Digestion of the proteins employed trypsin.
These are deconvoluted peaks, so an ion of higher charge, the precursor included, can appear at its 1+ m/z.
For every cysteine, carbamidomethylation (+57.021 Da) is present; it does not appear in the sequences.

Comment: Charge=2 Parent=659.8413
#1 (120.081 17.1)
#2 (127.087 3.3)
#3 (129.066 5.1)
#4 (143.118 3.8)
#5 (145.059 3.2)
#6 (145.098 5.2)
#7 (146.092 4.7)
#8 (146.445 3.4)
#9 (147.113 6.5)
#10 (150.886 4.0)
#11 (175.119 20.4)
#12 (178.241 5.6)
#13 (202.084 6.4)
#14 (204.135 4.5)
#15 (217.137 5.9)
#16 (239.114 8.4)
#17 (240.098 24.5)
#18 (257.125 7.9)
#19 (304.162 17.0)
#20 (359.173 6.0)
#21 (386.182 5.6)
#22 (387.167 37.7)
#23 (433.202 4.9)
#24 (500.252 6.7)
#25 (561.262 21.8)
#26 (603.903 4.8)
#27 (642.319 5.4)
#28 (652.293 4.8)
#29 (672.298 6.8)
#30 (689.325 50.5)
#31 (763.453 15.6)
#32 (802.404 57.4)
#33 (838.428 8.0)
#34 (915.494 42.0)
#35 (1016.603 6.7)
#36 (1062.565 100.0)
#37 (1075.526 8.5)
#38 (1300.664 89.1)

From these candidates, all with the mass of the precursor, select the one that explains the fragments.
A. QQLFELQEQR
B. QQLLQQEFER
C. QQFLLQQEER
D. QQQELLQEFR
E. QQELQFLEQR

C. The counts of b and y ions that match are 4 for A, 4 for B, 9 for C, 3 for D and 3 for E.

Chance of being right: 99%
Identified fragments: immonium F at 120.081 | y1 at 175.119 | b2-H2O at 239.114 | b2-NH3 at 240.098 | b2 at 257.125 | y2 at 304.162 | b3-H2O at 386.182 | b3-NH3 at 387.167 | y3 at 433.202 | b4-NH3 at 500.252 | y4 at 561.262 | y5-NH3 at 672.298 | y5 at 689.325 | y6 at 802.404 | y7 at 915.494 | y8 at 1062.565